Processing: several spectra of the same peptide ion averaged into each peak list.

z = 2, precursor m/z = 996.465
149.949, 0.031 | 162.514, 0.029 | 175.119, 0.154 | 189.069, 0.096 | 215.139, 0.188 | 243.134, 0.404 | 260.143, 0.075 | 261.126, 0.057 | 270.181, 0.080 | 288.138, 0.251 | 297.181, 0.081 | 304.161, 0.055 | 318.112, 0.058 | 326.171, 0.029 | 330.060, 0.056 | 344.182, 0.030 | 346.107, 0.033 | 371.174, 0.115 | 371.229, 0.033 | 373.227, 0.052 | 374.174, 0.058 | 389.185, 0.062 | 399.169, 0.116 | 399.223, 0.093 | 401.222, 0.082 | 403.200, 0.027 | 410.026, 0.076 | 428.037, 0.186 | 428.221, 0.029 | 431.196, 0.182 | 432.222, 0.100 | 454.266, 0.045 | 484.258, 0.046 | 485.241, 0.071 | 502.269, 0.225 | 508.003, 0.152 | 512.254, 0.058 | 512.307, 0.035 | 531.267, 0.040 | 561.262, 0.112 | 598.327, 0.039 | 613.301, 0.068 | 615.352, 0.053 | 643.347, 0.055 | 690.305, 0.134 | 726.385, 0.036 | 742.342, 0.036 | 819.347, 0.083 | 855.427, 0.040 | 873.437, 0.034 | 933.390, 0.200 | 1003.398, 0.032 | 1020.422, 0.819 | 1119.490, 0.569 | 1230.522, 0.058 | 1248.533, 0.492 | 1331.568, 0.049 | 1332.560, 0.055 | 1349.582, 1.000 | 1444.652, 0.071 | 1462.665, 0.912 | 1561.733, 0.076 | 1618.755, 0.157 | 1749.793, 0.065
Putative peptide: LEMGVLTEVSNEEEQER (99%)
Modifications: none | Intensity explained: 79% | Backbone bonds with an ion: 15 of 16 | Source protein: Tryptophan biosynthesis protein TrpCF (trpC, P00909) | Protein positions: 157-173 | Order not fixed by the main ion series: L1-E2
Interpreted peaks: y1+ (175.119) | int(MG) (189.069) | a2+ (215.139) | b2+ (243.134) | int(GVL) (270.181) | int(MGV) (288.138) | y2+ (304.161) | int(EMG) (318.112) | int(LTE-H2O) (326.171) | int(LTE) (344.182) | int(GVLT) (371.229) | b3+ (374.174) | int(MGVL) (401.222) | a4+ (403.200) | b4+ (431.196) | y3+ (432.222) | b5-H2O+ (512.254) | y4+ (561.262) | a6+ (615.352) | b6+ (643.347) | y5+ (690.305) | b7-H2O+ (726.385) | y6+ (819.347) | b8-H2O+ (855.427) | b8+ (873.437) | y7+ (933.390) | y8-NH3+ (1003.398) | y8+ (1020.422) | y9+ (1119.490) | y10-H2O+ (1230.522) | y10+ (1248.533) | y11-H2O+ (1331.568) | y11-NH3+ (1332.560) | y11+ (1349.582) | y12-H2O+ (1444.652) | y12+ (1462.665) | y13+ (1561.733) | y14+ (1618.755) | y15+ (1749.793)

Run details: The sample is from Escherichia coli. These are HCD spectra.